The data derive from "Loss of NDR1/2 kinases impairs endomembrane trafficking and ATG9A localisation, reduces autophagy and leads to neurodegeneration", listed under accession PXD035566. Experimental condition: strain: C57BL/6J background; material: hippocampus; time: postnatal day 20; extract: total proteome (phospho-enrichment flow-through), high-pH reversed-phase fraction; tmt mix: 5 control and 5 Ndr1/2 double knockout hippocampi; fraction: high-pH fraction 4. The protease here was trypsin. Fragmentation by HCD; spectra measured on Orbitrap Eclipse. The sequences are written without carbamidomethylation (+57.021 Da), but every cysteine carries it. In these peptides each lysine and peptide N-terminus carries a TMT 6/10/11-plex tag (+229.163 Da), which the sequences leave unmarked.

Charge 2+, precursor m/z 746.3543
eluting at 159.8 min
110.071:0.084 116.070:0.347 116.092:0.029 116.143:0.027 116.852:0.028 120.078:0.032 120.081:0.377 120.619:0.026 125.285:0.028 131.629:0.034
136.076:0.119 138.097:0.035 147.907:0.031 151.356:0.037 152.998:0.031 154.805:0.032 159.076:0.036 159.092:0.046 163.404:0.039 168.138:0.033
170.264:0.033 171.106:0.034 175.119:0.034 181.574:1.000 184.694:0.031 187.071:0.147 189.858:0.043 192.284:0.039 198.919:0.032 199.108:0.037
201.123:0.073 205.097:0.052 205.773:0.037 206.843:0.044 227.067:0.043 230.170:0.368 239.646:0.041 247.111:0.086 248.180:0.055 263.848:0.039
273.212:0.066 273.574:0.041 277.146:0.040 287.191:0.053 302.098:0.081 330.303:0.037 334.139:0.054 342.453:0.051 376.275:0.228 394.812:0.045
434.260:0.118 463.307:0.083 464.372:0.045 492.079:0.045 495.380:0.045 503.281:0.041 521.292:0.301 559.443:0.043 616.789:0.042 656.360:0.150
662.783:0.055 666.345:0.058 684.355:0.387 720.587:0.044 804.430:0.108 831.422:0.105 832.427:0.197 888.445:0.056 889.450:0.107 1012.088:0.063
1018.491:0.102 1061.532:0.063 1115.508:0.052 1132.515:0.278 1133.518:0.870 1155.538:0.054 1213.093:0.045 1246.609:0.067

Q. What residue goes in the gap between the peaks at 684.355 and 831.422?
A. Gap of 147.067 observed, consistent with residue mass 147.068 for phenylalanine (F).

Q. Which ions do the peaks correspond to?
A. y_1 at 116.070, imm. F at 120.081, imm. Y at 136.076, tag ion at 230.170, y_2 at 247.111, b_1 at 287.191, internal-GED at 302.098, internal-FGE at 334.139, b_2 at 434.260, b_3-H2O at 503.281, b_3 at 521.292, a_4 at 656.360, b_4-H2O at 666.345, b_4 at 684.355, b_5 at 831.422, b_6 at 888.445, b_8 at 1132.515

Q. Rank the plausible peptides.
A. GFSYFGEDLMP
Probability: 0.99

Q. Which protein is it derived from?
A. Protein kinase C epsilon type (Prkce, P16054), residues 727 to 737.